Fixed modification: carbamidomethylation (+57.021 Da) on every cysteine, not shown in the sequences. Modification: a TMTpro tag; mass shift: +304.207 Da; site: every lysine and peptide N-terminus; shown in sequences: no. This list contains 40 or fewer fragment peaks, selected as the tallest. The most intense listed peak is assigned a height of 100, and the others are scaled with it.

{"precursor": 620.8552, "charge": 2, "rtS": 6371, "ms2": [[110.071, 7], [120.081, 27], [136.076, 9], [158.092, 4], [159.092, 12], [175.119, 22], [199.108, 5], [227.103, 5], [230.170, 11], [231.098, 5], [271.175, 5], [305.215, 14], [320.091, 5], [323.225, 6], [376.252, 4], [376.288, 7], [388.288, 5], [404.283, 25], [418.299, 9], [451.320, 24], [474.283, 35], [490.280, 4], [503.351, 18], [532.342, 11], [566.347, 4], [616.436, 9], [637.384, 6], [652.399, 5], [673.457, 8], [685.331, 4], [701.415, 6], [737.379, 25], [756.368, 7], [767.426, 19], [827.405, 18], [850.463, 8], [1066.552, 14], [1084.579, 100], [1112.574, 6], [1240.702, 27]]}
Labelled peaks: 474.283 (y3), 1240.702 (precursor), 120.081 (Imm-F), 404.283 (b1), 175.119 (y1), 767.426 (b4), 305.215 (tag ion), 159.092 (Imm-W), 376.288 (a1), 271.175 (y2-NH3), 652.399 (b3), 158.092 (y1-NH3)
Proposed sequence: VFTDWLR (prob. 95%)
Mods: only the fixed ones; Mass error: +1.8 ppm; Intensity explained: 37%; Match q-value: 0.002; Protein: Integrator complex assembly factor BRAT1 (Brat1, Q8C3R1); Organism: Mus musculus; Neutral mass: 1239.696 Da; Stretches of unproven order: F2-T3, W5-L6

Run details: The material is from Mus musculus. Sample conditions: material: chondrocytes; extract: total protein (unenriched); fraction: 07. enzyme=trypsin. Run on Orbitrap Fusion Lumos.